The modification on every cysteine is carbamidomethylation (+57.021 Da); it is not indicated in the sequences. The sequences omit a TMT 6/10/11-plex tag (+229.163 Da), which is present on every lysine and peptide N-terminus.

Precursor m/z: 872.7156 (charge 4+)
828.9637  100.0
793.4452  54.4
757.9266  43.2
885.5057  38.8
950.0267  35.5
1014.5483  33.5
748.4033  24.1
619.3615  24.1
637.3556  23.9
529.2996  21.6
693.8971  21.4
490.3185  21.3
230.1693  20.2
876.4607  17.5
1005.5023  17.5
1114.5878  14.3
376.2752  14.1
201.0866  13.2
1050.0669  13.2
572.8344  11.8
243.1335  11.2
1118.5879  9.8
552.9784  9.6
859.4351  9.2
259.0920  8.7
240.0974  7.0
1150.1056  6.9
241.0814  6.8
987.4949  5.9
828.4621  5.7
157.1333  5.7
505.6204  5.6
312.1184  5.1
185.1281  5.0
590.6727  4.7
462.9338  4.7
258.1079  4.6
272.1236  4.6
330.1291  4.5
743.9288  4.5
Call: LEAEKDELQAALEEAEAALEQEENK
Est. probability: 99%
PTMs: only the fixed ones
Elemental formula: C141[13C]12H250N33[15N]3O55
Error: +4.2 ppm
Matched intensity: 92%
Bonds covered: 19 of 24
Neutral mass: 3486.833 Da
Order taken from the database: L1-D6
Ions assigned: 157.1333 -> internal-AL-CO, 185.1281 -> internal-AL, 201.0866 -> internal-EA, 230.1693 -> whole tag, 240.0974 -> internal-EQ-H2O, 241.0814 -> internal-EE-H2O, 243.1335 -> internal-EL, 258.1079 -> internal-EQ, 259.0920 -> internal-EE, 272.1236 -> internal-AEA, 312.1184 -> internal-EAE-H2O, 330.1291 -> internal-EAE, 376.2752 -> y1, 490.3185 -> y2, 572.8344 -> b6²⁺, 619.3615 -> y3, 637.3556 -> b7²⁺, 693.8971 -> b8²⁺, 748.4033 -> y4, 757.9266 -> b9²⁺, 793.4452 -> b10²⁺, 828.9637 -> b11²⁺, 859.4351 -> y5-NH3, 876.4607 -> y5, 885.5057 -> b12²⁺, 950.0267 -> b13²⁺, 987.4949 -> y16²⁺, 1005.5023 -> y6, 1014.5483 -> b14²⁺, 1050.0669 -> b15²⁺, 1114.5878 -> b16²⁺, 1118.5879 -> y7, 1150.1056 -> b17²⁺

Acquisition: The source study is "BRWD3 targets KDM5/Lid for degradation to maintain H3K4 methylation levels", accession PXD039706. Biological source: Drosophila melanogaster. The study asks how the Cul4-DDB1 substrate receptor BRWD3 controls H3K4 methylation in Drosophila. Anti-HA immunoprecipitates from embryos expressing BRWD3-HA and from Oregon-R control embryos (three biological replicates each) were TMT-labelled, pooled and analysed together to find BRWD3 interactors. Experimental condition: material: embryos; time: 18-24 h after egg laying; extract: anti-HA immunoprecipitation; mixed conditions: BRWD3-HA IP and Oregon-R control IP, 3 replicates each. Protein digestion was performed with trypsin. The fragmentation method was HCD, and the measurements were made on Orbitrap Fusion.